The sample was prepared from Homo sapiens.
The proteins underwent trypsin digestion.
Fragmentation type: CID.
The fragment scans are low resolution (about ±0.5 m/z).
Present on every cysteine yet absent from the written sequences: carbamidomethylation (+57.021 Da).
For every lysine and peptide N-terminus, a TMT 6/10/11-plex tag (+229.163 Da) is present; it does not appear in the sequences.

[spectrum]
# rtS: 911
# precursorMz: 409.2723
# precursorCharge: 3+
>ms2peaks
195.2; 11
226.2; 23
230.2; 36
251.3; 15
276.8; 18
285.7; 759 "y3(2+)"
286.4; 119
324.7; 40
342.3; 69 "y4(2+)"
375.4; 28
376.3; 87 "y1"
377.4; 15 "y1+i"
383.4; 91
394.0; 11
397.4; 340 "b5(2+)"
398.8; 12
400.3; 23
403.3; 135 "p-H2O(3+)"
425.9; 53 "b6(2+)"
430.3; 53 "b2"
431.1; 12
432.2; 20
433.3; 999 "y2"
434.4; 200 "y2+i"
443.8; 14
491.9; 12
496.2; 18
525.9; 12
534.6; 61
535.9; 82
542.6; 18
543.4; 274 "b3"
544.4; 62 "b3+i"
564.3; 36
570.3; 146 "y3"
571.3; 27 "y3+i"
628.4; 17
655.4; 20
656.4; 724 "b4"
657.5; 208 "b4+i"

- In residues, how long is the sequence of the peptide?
  Number of residues: 7.

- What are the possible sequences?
  #1 SILLHGK 99%

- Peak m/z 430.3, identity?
  m/z 430.3, ion b2, the first 2 residues (SI), charge 1+.

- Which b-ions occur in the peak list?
  b2, b3, b4, b5 and b6.

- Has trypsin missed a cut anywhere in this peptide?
  No missed cleavages.

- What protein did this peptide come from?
  Sodium/potassium-transporting ATPase subunit alpha-1 (ATP1A1, P05023), residues 520 to 526.